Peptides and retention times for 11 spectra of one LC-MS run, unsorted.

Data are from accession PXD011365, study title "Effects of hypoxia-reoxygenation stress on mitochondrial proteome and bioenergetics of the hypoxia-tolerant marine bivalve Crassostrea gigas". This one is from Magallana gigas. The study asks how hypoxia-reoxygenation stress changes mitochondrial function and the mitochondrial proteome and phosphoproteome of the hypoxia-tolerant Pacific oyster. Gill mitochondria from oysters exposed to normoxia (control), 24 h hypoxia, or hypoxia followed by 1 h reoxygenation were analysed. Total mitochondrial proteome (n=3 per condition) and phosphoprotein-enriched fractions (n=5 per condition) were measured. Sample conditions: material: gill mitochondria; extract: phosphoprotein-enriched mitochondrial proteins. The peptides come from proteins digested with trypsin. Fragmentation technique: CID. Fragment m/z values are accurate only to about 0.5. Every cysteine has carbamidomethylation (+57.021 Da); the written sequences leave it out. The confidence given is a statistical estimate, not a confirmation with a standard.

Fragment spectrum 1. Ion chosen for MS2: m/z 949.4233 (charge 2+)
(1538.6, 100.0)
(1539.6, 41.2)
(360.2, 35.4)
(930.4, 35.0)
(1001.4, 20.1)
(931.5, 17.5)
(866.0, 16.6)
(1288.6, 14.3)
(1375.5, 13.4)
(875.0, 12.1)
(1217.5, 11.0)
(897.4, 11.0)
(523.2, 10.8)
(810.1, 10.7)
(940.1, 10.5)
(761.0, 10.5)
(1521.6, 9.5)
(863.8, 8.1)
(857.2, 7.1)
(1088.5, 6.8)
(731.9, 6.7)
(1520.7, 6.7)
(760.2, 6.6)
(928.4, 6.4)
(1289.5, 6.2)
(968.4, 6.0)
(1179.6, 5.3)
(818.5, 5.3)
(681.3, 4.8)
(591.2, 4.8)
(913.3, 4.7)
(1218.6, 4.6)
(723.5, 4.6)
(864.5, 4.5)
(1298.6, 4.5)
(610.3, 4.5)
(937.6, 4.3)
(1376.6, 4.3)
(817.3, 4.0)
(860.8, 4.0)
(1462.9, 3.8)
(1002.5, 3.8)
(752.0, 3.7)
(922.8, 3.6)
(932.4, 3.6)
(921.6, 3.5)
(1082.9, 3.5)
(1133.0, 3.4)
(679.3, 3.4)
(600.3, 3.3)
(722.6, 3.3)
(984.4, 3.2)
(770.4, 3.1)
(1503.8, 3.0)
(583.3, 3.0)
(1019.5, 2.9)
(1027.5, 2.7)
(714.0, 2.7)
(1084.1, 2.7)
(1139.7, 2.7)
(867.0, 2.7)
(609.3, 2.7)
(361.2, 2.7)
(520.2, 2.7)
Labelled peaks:
y3 +PLM: 360.2
y4 +Y: 523.2
y5 +S: 610.3
y6 +A: 681.3
y8 +SE: 897.4
y9 +A: 968.4
y12 +CGI: 1298.6
b5: 600.3
b6 +C: 760.2
b7 +G: 817.3
b8 +I: 930.4
b9 +A: 1001.4
b10 +S: 1088.5
b11 +E: 1217.5
b12 +A: 1288.6
b13 +S: 1375.5
b14 +Y: 1538.6
b16^2 +PL: 875.0
b5-NH3: 583.3
b8-NH3: 913.3
b9-NH3: 984.4
b14-H2O: 1520.7
b14-NH3: 1521.6
b14-H2O^2: 761.0
b16-H2O^2: 866.0
precursor-H2O^2: 940.1
y3 isotope: 361.2
b8 isotope: 931.5
b9 isotope: 1002.5
b11 isotope: 1218.6
b12 isotope: 1289.5
b13 isotope: 1376.6
b14 isotope: 1539.6
Putative IDs:
#1 NKDNQCGIASEASYPLM (0.99)
RT (min): 86.6

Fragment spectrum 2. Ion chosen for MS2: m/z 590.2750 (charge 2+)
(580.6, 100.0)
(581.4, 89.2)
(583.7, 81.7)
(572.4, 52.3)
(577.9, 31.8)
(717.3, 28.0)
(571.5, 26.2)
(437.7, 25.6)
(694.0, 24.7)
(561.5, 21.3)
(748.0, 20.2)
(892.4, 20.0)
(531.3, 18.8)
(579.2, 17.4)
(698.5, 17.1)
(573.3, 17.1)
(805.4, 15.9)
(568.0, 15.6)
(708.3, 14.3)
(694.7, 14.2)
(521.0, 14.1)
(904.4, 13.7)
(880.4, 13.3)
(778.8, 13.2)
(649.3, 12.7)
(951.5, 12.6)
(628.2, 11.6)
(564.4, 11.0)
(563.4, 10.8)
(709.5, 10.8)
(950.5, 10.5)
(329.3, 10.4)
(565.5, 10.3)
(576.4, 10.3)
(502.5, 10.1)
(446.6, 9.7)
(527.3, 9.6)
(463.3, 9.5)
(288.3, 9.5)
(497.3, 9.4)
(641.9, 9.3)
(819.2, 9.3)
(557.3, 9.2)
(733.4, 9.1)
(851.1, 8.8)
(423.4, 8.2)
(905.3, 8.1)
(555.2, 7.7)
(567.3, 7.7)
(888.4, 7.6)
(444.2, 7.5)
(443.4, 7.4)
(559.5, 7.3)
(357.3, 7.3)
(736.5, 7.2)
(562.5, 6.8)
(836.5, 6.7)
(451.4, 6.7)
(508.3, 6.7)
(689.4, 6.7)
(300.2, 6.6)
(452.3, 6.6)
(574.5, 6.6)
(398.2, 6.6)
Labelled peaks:
y3 +PGR: 329.3
y4 +D: 444.2
y5 +S: 531.3
y6 +W: 717.3
y7 +Y: 880.4
y8^2 +L: 497.3
b3 +GEL: 300.2
b4 +Y: 463.3
b5 +W: 649.3
b6 +S: 736.5
Putative IDs:
#1 GELYWSDPGR (0.99)
RT (min): 76.9

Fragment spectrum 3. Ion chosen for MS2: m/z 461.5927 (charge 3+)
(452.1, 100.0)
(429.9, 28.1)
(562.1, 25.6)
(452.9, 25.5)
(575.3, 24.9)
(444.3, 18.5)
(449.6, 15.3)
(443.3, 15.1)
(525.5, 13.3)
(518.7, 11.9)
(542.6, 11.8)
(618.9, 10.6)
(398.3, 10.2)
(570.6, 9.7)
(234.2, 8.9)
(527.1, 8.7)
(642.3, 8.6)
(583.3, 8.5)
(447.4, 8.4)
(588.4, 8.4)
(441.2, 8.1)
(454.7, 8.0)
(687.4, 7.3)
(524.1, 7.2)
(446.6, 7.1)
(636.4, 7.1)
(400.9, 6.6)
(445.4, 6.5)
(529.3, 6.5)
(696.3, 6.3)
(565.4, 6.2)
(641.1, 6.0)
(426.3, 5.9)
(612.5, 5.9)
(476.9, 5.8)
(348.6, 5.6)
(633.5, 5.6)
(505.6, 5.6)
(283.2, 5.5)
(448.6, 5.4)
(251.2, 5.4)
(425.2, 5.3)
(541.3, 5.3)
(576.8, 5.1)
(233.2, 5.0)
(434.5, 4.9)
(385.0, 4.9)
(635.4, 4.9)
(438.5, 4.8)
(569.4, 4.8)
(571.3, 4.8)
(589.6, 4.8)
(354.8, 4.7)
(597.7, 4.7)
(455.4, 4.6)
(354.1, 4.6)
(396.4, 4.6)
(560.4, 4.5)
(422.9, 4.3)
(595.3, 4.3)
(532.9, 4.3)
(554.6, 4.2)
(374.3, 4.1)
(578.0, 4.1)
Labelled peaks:
y2 +SK: 234.2
y5 +QIL: 588.4
y6 +V: 687.4
b5: 583.3
b6 +L: 696.3
b7^2 +V: 398.3
b9^2 +QI: 518.7
b10^2 +L: 575.3
b11^2 +S: 618.9
y4-NH3: 443.3
Putative IDs:
#1 HSQTELVQILSK (0.99)
RT (min): 69.6

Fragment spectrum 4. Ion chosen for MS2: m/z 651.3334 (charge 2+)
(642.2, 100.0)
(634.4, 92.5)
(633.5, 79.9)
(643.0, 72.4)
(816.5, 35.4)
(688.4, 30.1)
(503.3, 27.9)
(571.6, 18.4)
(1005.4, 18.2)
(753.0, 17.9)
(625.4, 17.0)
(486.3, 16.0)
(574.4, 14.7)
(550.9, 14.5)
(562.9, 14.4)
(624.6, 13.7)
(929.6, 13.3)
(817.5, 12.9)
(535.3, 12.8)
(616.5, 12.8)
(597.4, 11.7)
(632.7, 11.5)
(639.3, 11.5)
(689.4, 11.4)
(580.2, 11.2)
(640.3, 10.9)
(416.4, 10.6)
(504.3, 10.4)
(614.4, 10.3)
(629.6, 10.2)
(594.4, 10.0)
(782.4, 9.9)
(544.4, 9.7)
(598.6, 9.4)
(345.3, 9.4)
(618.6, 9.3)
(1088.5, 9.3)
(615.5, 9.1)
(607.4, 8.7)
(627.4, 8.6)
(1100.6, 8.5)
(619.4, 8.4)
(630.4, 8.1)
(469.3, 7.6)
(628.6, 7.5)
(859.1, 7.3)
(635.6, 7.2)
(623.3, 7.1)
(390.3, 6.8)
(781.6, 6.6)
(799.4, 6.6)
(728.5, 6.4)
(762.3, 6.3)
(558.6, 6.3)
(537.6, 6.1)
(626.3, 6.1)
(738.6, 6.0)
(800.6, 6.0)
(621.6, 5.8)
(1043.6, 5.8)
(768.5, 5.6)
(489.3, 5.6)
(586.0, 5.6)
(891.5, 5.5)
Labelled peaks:
y3 +GLR: 345.3
y4 +A: 416.4
y5 +S: 503.3
y6 +A: 574.4
y7 +N: 688.4
y8 +Q: 816.5
y9 +L: 929.6
y10 +N: 1043.6
y11 +G: 1100.6
y11^2: 550.9
y12^2 +S: 594.4
b5: 486.3
b6 +Q: 614.4
b5-NH3: 469.3
b6-NH3: 597.4
b8-NH3: 782.4
precursor-H2O^2: 642.2
y5 isotope: 504.3
y7 isotope: 689.4
y8 isotope: 817.5
Putative IDs:
#1 NSGNLQNASAGLR (0.99)
RT (min): 34.7

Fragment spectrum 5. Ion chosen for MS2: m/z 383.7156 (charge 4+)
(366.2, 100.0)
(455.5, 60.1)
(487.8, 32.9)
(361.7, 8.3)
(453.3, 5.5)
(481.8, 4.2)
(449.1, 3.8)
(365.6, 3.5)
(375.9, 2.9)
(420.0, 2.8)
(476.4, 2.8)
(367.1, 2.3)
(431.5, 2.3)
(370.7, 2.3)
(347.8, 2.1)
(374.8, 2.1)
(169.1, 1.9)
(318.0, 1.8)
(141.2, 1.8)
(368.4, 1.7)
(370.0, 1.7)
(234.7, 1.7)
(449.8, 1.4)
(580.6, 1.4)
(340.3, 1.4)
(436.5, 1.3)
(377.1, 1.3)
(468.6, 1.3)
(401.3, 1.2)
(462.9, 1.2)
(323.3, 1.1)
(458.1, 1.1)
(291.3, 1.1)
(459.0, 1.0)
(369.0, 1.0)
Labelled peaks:
y8^2: 420.0
y9^2 +L: 476.4
y13^3: 455.5
y14^3 +P: 487.8
b7^2: 347.8
Putative IDs:
#1 APGFAHLAALDHIAK (0.99)
RT (min): 78.0

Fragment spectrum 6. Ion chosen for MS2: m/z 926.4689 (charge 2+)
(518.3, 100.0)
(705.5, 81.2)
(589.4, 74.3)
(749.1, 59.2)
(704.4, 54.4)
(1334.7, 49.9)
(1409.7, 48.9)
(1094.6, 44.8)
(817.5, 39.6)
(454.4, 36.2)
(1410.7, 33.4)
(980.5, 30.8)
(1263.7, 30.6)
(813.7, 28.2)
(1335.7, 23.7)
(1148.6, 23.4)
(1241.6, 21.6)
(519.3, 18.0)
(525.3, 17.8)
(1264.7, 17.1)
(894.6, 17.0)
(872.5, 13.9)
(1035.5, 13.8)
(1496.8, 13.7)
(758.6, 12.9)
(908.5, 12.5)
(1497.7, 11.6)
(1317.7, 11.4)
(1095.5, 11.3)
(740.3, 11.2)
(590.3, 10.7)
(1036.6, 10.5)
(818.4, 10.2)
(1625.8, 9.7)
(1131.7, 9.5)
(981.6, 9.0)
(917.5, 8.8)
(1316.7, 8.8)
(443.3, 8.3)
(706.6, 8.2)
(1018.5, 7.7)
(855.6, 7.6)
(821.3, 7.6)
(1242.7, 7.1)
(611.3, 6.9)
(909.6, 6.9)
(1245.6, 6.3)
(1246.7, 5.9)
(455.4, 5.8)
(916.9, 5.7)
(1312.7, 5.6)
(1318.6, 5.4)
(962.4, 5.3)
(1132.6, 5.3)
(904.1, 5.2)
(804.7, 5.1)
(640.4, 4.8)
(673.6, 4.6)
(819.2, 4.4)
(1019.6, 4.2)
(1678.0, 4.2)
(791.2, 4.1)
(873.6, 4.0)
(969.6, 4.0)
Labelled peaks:
y4: 518.3
y5 +A: 589.4
y6 +D: 704.4
y7 +L: 817.5
y8 +Y: 980.5
y9 +N: 1094.6
y10 +F: 1241.6
y11 +A: 1312.7
y12 +P: 1409.7
y12^2: 705.5
y13 +S: 1496.8
y13^2: 749.1
y14 +E: 1625.8
y14^2: 813.7
b4: 443.3
b6 +PA: 611.3
b7 +F: 758.6
b8 +N: 872.5
b9 +Y: 1035.5
b10 +L: 1148.6
b11 +D: 1263.7
b12 +A: 1334.7
b15 +PVM[Oxidation]: 1678.0
y8-H2O: 962.4
b7-H2O: 740.3
b8-NH3: 855.6
b9-NH3: 1018.5
b10-NH3: 1131.7
b11-H2O: 1245.6
b12-H2O: 1316.7
b12-NH3: 1317.7
precursor-H2O^2: 917.5
y4 isotope: 519.3
y5 isotope: 590.3
y7 isotope: 818.4
b8 isotope: 873.6
y8 isotope: 981.6
b9-NH3 isotope: 1019.6
b9 isotope: 1036.6
y9 isotope: 1095.5
b10-NH3 isotope: 1132.6
y10 isotope: 1242.7
b11 isotope: 1264.7
b12-NH3 isotope: 1318.6
b12 isotope: 1335.7
y12 isotope: 1410.7
y13 isotope: 1497.7
Putative IDs:
#1 IIESPAFNYLDAPVM[Oxidation]R (0.99)
RT (min): 109.1

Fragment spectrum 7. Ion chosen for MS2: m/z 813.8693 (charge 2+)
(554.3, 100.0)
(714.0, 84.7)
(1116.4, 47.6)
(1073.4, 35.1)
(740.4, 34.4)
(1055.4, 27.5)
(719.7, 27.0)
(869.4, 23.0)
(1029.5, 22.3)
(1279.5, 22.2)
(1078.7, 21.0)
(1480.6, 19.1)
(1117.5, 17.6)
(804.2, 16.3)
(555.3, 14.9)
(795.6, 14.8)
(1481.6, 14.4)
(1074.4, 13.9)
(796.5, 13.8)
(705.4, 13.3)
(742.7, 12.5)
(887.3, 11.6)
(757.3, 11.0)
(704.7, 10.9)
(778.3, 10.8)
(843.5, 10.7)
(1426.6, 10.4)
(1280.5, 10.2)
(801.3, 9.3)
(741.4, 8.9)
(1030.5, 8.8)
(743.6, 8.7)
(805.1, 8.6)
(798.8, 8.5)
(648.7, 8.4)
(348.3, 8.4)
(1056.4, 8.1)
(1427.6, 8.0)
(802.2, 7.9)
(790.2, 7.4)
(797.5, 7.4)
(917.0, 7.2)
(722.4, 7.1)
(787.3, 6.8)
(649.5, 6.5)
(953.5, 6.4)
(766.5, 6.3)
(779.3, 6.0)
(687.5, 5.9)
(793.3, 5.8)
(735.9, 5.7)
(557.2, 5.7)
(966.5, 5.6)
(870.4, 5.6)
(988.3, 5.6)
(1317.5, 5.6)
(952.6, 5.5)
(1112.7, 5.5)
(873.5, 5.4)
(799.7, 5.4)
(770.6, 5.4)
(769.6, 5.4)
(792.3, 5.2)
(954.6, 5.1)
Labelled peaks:
y4: 554.3
y5 +W: 740.4
y6 +E: 869.4
y7 +C: 1029.5
y8 +S: 1116.4
y9 +Y: 1279.5
y10 +F: 1426.6
y10^2: 714.0
b3 +SIF: 348.3
b7: 887.3
b8 +W: 1073.4
b10 +PF: 1317.5
b11 +Y: 1480.6
y5-H2O: 722.4
b8-H2O: 1055.4
y4 isotope: 555.3
y5 isotope: 741.4
y6 isotope: 870.4
y7 isotope: 1030.5
b8-H2O isotope: 1056.4
b8 isotope: 1074.4
y8 isotope: 1117.5
y9 isotope: 1280.5
y10 isotope: 1427.6
b11 isotope: 1481.6
Putative IDs:
#1 SIFYSCEWPFYK (0.99)
RT (min): 129.9

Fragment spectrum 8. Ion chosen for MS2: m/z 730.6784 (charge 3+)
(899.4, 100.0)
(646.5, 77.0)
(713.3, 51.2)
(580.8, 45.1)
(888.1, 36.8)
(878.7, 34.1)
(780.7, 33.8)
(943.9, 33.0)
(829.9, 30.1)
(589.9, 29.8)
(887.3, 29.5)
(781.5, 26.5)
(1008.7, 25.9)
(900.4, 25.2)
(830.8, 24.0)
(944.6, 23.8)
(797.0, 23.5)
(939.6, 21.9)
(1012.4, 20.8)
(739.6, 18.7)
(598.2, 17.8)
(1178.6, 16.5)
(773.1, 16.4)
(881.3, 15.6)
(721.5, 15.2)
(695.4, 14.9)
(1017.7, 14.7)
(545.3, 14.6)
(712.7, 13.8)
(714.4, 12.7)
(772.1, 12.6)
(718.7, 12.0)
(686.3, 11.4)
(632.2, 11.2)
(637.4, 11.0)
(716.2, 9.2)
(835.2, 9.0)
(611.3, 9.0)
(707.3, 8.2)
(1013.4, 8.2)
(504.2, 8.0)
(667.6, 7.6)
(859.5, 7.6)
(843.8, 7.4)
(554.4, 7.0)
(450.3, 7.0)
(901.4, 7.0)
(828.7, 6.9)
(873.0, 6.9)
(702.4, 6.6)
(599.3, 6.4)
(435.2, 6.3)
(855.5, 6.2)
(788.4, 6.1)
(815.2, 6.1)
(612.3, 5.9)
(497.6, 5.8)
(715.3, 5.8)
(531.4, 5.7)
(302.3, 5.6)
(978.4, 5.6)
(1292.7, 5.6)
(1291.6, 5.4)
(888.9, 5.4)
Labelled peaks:
y3 +MER: 435.2
y4 +Y: 598.2
y5 +D: 713.3
y6 +W: 899.4
y6^2: 450.3
y7 +I: 1012.4
y13^2: 843.8
b7: 859.5
b9^2 +FT: 554.4
b10 +A: 1178.6
b10^2: 589.9
b11 +I: 1291.6
b11^2: 646.5
b12^2 +W: 739.6
b13^2 +D: 797.0
b14^2 +Y: 878.7
b15^2 +M: 943.9
b16^2 +E: 1008.7
y6-H2O: 881.3
b9-H2O^2: 545.3
b10-H2O^2: 580.8
a6: 702.4
b4 or b8^2: 504.2
b11-H2O^2 or y15-H2O^3: 637.4
y4 isotope: 599.3
y5 isotope: 714.4
y7 isotope: 1013.4
Putative IDs:
#1 DFKIPEEFTAIWDYMER (0.99)
RT (min): 157.4

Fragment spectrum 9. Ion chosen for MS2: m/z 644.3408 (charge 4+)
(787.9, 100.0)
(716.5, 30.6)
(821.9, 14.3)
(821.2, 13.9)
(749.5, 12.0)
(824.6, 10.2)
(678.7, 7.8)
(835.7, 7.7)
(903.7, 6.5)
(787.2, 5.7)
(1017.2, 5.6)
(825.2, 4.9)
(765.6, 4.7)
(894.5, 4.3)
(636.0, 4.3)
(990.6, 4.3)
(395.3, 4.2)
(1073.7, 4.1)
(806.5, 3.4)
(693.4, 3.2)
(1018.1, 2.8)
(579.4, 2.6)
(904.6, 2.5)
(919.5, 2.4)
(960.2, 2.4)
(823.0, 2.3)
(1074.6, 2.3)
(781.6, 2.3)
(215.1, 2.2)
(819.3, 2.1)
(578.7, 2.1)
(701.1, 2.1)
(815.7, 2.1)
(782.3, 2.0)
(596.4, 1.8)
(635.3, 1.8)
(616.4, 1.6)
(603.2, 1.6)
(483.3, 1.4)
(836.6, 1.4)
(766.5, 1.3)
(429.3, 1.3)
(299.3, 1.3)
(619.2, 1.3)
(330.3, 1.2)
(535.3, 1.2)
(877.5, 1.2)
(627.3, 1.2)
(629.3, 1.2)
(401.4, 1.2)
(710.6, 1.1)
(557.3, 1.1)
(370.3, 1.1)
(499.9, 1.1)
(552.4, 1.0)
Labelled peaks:
y13^2: 765.6
y14^2 +L: 821.9
y15^2 +Y: 903.7
y16^2 +L: 960.2
y17^2 +N: 1017.2
y18^2 +I: 1073.7
y18^3: 716.5
y19^3 +V: 749.5
y20^3 +D: 787.9
y21^3 +T: 821.2
b2 +LT: 215.1
y15-H2O^2: 894.5
Putative IDs:
#1 LTDVINLYLELMSAHRGEVICK (0.99)
RT (min): 156.7

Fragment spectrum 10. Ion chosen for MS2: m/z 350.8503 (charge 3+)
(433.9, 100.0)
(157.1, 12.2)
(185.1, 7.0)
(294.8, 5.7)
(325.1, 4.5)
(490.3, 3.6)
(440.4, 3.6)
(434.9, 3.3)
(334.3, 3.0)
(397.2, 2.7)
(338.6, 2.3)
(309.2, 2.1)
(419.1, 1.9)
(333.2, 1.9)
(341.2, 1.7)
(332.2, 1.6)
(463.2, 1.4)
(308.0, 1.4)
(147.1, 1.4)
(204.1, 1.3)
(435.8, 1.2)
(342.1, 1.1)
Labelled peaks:
y4^2: 294.8
y6^2 +YD: 433.9
y7^2 +I: 490.3
b2 +AI: 185.1
a2 or y1-H2O: 157.1
Putative IDs:
#1 AIYDLHYR (0.98)
RT (min): 63.0

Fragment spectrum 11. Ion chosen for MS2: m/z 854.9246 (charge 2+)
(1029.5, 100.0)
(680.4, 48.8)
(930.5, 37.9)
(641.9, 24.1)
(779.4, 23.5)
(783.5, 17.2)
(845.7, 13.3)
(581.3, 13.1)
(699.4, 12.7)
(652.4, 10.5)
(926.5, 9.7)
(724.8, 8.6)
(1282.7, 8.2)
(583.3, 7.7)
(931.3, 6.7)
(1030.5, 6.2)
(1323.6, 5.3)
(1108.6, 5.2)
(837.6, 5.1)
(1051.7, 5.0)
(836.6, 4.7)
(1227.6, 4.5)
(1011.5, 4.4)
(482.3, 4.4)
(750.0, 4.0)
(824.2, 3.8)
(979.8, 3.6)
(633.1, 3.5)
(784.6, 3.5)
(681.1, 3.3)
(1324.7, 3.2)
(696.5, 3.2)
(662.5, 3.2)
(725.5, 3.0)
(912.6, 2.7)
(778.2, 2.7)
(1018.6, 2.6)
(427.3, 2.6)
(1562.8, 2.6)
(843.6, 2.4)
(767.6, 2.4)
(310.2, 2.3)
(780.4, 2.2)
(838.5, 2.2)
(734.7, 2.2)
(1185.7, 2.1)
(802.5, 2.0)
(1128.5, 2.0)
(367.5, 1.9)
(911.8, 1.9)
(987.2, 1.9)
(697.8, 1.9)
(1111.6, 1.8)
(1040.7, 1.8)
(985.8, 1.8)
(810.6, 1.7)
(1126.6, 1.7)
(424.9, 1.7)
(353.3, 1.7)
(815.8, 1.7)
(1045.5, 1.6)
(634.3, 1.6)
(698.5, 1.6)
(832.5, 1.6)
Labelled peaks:
y2 +YK: 310.2
y4 +GD: 482.3
y5 +T: 583.3
y6 +L: 696.5
y7 +S: 783.5
y8 +F: 930.5
y9 +V: 1029.5
y10 +V: 1128.5
y11 +G: 1185.7
y12 +P: 1282.7
y12^2: 641.9
y13^2 +D: 699.4
y14^2 +T: 750.0
b4: 427.3
b6 +PG: 581.3
b7 +V: 680.4
b8 +V: 779.4
b9 +F: 926.5
b11 +SL: 1126.6
b12 +T: 1227.6
b15 +GDY: 1562.8
y8-H2O: 912.6
y9-H2O: 1011.5
y10-NH3: 1111.6
b11-H2O: 1108.6
a7: 652.4
precursor-H2O^2: 845.7
b8 isotope: 780.4
y7 isotope: 784.6
y8 isotope: 931.3
y9 isotope: 1030.5
Putative IDs:
#1 [Gln->pyro-Glu]-QVTDPGVVFSLTGDYK (0.99)
RT (min): 145.1